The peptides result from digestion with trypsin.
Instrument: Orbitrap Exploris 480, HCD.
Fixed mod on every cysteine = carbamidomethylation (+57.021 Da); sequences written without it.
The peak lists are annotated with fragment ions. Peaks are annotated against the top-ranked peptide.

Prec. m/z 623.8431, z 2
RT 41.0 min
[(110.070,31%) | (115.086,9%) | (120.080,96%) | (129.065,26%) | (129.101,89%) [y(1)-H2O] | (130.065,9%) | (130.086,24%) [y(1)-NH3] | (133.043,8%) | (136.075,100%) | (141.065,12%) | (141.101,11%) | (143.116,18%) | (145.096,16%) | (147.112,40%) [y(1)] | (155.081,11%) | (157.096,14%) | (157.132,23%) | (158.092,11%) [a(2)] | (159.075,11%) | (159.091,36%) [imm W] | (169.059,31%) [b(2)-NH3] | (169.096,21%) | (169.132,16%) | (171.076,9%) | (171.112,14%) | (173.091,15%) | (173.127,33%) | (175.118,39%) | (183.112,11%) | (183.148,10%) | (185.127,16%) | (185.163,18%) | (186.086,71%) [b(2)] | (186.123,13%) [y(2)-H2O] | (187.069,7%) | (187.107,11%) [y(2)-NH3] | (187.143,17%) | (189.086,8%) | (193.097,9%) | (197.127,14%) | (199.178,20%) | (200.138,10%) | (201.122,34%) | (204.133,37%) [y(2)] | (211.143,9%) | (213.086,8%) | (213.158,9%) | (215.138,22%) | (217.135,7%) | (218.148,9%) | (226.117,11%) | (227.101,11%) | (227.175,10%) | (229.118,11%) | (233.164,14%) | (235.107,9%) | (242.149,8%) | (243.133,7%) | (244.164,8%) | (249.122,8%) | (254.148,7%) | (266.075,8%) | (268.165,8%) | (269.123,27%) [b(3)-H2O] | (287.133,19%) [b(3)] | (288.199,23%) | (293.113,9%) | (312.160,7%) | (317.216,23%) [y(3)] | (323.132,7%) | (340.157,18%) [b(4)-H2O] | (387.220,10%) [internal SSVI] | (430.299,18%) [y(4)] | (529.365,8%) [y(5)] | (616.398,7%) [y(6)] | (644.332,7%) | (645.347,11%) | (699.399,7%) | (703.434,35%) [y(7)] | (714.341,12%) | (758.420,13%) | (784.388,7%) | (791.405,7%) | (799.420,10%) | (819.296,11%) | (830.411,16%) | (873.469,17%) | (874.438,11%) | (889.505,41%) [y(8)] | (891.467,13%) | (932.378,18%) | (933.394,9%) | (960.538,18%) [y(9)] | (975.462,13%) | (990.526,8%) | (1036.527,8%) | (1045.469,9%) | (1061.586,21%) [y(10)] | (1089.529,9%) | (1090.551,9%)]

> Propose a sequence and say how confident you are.
GQTAWSSVILGK (0.99)